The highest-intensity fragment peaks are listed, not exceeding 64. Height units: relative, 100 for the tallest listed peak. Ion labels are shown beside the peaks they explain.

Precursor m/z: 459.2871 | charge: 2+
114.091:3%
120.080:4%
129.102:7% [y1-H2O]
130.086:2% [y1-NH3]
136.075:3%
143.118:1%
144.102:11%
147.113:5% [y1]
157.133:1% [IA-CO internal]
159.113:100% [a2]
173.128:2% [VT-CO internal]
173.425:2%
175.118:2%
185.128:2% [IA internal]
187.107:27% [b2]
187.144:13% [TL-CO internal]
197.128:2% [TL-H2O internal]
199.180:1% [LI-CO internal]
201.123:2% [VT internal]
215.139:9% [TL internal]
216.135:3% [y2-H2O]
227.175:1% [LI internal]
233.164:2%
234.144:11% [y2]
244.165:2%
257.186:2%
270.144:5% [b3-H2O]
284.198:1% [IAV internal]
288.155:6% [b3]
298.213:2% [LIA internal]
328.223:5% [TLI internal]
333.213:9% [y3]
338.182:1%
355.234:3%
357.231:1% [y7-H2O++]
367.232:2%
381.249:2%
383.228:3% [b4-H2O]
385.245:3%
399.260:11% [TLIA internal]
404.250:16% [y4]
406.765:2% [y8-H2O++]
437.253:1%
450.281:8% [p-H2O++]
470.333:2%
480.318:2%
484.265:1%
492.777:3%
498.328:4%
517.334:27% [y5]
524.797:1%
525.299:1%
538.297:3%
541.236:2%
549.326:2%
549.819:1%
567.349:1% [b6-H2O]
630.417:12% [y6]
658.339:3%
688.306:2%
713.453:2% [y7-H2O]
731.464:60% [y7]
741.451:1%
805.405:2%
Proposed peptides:
  SVTLIAVSK | 99%
Mods: none
Elemental formula: C41H76N10O13
Share of listed intensity explained: 83%
Neutral mass: 916.560 Da
Residues the ladder does not order: S1-V2

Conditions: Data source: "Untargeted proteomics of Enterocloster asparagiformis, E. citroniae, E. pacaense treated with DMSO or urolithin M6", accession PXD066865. Sample conditions: material: cell lysate; treatment: vehicle (DMSO); time: 4 h. Digestion was done with trypsin. MS instrument: Orbitrap Fusion.